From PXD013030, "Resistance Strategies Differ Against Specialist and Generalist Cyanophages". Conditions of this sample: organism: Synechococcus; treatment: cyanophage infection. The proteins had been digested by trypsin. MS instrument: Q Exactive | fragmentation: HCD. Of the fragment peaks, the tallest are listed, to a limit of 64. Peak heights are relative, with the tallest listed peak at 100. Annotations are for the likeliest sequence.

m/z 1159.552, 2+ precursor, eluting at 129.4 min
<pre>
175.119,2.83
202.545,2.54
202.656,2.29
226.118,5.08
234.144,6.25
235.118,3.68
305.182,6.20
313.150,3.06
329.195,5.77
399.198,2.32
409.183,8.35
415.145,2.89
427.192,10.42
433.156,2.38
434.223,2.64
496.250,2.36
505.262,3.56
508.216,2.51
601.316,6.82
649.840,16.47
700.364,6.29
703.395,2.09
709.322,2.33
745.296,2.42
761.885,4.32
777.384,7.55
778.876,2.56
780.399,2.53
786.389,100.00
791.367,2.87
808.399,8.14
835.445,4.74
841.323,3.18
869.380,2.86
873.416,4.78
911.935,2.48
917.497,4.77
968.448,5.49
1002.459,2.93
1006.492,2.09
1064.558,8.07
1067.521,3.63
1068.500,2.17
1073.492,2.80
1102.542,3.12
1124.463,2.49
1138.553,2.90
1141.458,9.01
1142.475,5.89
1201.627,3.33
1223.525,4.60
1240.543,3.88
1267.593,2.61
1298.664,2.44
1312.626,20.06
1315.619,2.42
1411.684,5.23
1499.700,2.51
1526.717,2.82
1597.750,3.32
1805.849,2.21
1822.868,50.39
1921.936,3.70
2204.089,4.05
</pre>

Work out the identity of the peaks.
{"175.119": "y1", "226.118": "PGA internal", "496.250": "b5", "873.416": "y7", "911.935": "y18²⁺", "1002.459": "y8", "1006.492": "b11", "1073.492": "y9", "1102.542": "y22²⁺", "1312.626": "y12", "1411.684": "y13", "1526.717": "y14", "1597.750": "y15", "1805.849": "y18-NH3", "1822.868": "y18", "1921.936": "y19"}

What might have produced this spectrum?
NPNAVPGAADVPAAAEGQQQEQR
Chance of being right: 0.90

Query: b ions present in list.
b5 and b11.

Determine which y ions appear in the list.
y1, y7, y8, y9, y12, y13, y14, y15, y18, y19 and y22.